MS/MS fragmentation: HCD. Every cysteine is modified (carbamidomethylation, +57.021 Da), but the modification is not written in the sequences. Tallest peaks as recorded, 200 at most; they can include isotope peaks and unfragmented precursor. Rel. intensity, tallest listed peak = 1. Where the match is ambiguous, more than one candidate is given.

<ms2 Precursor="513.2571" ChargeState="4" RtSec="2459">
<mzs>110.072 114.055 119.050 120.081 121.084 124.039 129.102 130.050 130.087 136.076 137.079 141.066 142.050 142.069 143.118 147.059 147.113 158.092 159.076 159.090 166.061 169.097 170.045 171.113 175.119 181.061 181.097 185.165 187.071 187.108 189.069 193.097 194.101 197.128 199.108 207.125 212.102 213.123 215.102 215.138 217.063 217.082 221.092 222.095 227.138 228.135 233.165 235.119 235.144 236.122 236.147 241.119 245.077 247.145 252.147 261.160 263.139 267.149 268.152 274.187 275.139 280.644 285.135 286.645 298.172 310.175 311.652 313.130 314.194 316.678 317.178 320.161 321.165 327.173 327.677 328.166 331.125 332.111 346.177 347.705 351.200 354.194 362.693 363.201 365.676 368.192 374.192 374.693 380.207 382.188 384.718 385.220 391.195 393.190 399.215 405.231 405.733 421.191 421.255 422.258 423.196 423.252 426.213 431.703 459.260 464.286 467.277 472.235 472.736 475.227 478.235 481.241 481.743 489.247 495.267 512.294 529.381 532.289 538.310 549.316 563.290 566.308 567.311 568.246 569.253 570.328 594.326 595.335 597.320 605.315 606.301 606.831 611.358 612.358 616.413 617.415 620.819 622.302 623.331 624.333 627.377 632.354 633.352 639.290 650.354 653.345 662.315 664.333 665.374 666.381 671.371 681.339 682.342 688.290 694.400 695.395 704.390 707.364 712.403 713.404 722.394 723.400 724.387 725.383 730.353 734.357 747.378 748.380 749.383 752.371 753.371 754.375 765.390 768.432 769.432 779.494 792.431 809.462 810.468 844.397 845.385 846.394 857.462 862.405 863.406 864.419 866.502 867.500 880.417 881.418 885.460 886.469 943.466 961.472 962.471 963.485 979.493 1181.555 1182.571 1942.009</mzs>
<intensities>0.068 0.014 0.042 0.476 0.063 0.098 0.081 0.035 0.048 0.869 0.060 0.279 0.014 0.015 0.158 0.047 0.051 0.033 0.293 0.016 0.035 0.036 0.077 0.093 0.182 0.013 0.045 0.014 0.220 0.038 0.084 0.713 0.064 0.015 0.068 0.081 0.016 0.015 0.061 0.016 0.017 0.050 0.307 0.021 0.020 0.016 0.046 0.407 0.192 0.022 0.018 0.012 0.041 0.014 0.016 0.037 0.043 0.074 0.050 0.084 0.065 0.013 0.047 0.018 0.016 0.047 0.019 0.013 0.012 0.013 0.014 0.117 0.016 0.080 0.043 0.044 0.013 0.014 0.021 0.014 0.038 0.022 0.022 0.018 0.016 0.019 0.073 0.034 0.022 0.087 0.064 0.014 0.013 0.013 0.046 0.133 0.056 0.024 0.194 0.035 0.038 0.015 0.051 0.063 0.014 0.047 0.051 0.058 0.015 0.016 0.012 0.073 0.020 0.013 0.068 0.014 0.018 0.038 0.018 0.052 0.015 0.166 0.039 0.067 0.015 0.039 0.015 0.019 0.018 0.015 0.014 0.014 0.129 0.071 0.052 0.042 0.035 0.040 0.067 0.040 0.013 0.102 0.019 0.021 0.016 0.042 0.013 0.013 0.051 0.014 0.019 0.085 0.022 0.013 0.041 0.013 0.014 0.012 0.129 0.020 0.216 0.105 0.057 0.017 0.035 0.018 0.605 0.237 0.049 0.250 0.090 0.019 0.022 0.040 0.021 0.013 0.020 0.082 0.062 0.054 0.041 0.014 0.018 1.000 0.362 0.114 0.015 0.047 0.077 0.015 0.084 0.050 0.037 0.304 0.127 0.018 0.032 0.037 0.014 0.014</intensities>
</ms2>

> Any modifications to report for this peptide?
Nope.

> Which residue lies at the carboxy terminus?
Arginine (R)

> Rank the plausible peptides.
{"GEPHFIAVGYVDDTQFVR": 0.99}

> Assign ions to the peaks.
- 175.119: y1
- 274.187: y2
- 421.255: y3
- 549.316: y4
- 650.354: y5
- 765.390: y6
- 880.417: y7
- 979.493: y8
- 187.071: b2
- 568.246: b5
- 681.339: b6
- 752.371: b7
- 158.092: y1-NH3
- 532.289: y4-NH3
- 632.354: y5-H2O
- 316.678: y5-H2O++
- 747.378: y6-H2O
- 374.192: y6-H2O++
- 862.405: y7-H2O
- 431.703: y7-H2O++
- 961.472: y8-H2O
- 481.241: y8-H2O++
- 1181.555: y10-H2O
- 734.357: b7-H2O
- 159.076: a2
- 653.345: a6
- 143.118: internal AV-CO
- 171.113: internal AV
- 187.108: internal VD-CO
- 193.097: internal GY-CO
- 207.125: internal PH-CO
- 215.102: internal VD
- 217.082: internal DT
- 221.092: internal GY
- 228.135: internal AVG
- 233.165: internal FI-CO
- 235.119: internal PH
- 235.144: internal YV-CO
- 247.145: internal FV
- 261.160: internal FI
- 263.139: internal YV
- 285.135: internal HF
- 320.161: internal VGY
- 332.111: internal DDT
- 382.188: internal PHF
- 391.195: internal AVGY
- 566.308: internal PHFIA
- 665.374: internal PHFIAV
- 110.072: immonium H
- 120.081: immonium F
- 136.076: immonium Y
- 121.084: immonium F M+1
- 137.079: immonium Y M+1
- 194.101: internal GY-CO M+1
- 222.095: internal GY M+1
- 236.122: internal PH M+1
- 236.147: internal YV-CO M+1
- 321.165: internal VGY M+1
- 374.693: y6-H2O++ M+1
- 422.258: y3 M+1
- 481.743: y8-H2O++ M+1
- 567.311: internal PHFIA M+1
- 569.253: b5 M+1
- 633.352: y5-H2O M+1
- 666.381: internal PHFIAV M+1
- 682.342: b6 M+1
- 748.380: y6-H2O M+1
- 749.383: y6-H2O M+2
- 753.371: b7 M+1
- 754.375: b7 M+2
- 863.406: y7-H2O M+1
- 881.418: y7 M+1
- 962.471: y8-H2O M+1

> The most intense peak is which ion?
The peak at m/z 862.405 is y7-H2O: the last 7 residues (DDTQFVR), charge 1+ after loss of water.

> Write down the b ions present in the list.
b2, b5, b6 and b7.